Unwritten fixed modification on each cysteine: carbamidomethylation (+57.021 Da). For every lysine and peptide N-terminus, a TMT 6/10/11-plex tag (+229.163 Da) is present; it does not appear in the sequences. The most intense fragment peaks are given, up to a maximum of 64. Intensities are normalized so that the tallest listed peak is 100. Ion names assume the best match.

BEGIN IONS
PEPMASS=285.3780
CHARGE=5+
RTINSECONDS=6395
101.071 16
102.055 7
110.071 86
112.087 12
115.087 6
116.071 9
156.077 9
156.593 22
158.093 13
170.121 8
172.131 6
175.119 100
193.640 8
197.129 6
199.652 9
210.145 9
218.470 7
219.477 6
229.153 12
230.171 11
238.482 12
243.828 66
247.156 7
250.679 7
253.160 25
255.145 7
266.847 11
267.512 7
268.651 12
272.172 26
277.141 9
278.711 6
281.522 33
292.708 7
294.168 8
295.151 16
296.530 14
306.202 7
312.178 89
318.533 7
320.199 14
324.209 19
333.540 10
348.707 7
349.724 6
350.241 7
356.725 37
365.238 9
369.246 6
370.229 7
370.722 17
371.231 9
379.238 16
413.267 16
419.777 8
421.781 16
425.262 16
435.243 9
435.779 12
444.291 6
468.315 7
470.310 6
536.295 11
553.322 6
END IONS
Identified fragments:
- y1, 175.12
- y2, 312.18
- y2(2+), 156.59
- y3, 425.26
- y4, 553.32
- b1(2+), 193.64
- b3(3+), 219.48
- b4(2+), 379.24
- b4(3+), 253.16
- b5(2+), 435.78
- b6(3+), 333.54
- b7(3+), 371.23
- y1-NH3, 158.09
- y2-H2O, 294.17
- y2-NH3, 295.15
- y4-NH3, 536.30
- y4-NH3(2+), 268.65
- b3-NH3(2+), 320.20
- b4-H2O(2+), 370.23
- b4-NH3(2+), 370.72
- imm Q, 101.07
- imm H, 110.07
- imm R-NH3, 112.09
- whole tag, 230.17
Top candidate: RRNTLQLHR (confidence 99%)
PTMs: only the fixed ones
Molecular formula: C57[13C]4H108N23[15N]O15
Calculated mass: 1421.8531 Da
Precursor error: +0.4 ppm
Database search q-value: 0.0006
Protein: Large ribosomal subunit protein eL15 (Rpl15, Q9CZM2)
Position in protein: 194-202
Taxon: Mus musculus
Residues whose order the peaks leave open: R2-N3

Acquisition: The sample was obtained from Mus musculus. Conditions of this sample: strain: C3H/10T1/2; material: cell lysate; extract: 4xS1m aptamer RNA pulldown, RNase A eluate. The proteins were cleaved with trypsin. The spectra come from LTQ Orbitrap Elite, and fragmentation was by HCD.